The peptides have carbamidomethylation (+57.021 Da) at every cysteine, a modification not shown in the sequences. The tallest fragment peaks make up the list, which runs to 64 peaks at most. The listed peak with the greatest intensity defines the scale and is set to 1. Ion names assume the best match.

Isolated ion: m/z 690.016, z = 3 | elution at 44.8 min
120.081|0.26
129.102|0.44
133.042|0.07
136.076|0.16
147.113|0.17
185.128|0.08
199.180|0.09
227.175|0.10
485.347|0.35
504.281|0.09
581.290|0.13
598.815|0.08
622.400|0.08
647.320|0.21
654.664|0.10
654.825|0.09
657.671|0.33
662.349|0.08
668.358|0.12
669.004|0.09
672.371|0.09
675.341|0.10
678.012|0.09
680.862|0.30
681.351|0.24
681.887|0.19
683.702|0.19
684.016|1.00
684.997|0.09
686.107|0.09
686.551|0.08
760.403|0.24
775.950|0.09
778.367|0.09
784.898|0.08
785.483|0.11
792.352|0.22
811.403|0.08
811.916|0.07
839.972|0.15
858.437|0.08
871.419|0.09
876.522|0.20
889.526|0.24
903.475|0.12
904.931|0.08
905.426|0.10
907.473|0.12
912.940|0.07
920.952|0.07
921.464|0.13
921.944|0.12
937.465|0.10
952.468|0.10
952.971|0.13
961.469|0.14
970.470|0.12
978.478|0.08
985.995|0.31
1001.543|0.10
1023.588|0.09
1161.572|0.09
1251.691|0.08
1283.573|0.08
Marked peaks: y(1) at 147.11, y(4) at 485.35, y(5) at 622.40, y(8) at 1001.54, y(9) at 1161.57, y(9)²⁺ at 581.29, y(10)²⁺ at 654.83, y(12)²⁺ at 784.90, y(13)²⁺ at 858.44, y(15)²⁺ at 937.47, y(16)²⁺ at 986.00, y(16)³⁺ at 657.67, b(6) at 647.32, b(7) at 760.40, b(8) at 907.47, b(11) at 1283.57, b(13)²⁺ at 792.35, b(15)²⁺ at 904.93, b(16)²⁺ at 961.47, y(1)-H2O at 129.10, b(16)-H2O²⁺ at 952.47, p-H2O³⁺ at 684.02, imm(F) at 120.08, imm(C(cam)) at 133.04, imm(Y) at 136.08, b(15)²⁺ iso1 at 905.43, b(16)-H2O²⁺ iso1 at 952.97
Assignment: PPSAFFLFCSEYHPKIK
Estimated confidence: 0.99
PTMs: only the fixed ones; Formula: C100H142N22O24S; Theoretical neutral mass: 2067.0288 Da; Matched intensity: 55%; Cleavages seen: 13 of 16; Precursor neutral mass: 2067.026 Da

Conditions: Sample details: run type: standard. Peptides were fragmented with HCD. Origin: chemical peptide synthesis.